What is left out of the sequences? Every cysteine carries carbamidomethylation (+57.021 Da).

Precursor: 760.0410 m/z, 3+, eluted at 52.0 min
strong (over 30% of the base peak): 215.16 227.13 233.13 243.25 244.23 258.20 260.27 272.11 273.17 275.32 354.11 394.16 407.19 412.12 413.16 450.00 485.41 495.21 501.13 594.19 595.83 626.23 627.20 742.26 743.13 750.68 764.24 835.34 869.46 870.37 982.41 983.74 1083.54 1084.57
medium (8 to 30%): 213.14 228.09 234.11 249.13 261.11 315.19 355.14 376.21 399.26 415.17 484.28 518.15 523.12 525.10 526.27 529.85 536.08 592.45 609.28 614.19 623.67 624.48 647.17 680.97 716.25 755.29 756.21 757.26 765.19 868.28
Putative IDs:
* FLDPDVAASAAAENAAGLVTCSK (confidence 0.90)
Monoisotopic mass: 2277.0947 Da
Precursor mass error: +2.8 ppm
Backbone bonds with an ion: 7 of 22
Precursor neutral mass: 2277.101 Da
Order taken from the database: F1-D3, P4-A11, A12-A15, G17-L18, C21-K23
Assignments: y4 = 495.21, y7 = 764.24, y8 = 835.34, y5 = 594.19, a2 = 233.13, y3 = 394.16, b11^2 = 529.85, y7 M+1 = 765.19, y15-H2O^2 = 716.25, b3 = 376.21

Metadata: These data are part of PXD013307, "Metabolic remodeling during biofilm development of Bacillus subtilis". Sample organism: Bacillus subtilis subsp. subtilis NCIB 3610 = ATCC 6051 = DSM 10. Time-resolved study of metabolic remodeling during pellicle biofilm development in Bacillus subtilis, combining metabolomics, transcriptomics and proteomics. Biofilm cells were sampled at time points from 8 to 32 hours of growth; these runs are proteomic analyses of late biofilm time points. Recorded for this sample: strain: NCIB 3610; material: pellicle biofilm cells; time: 32 h. The digesting enzyme was trypsin. Precursor fragmentation: HCD. MS2 resolution: low (0.5 m/z tolerance).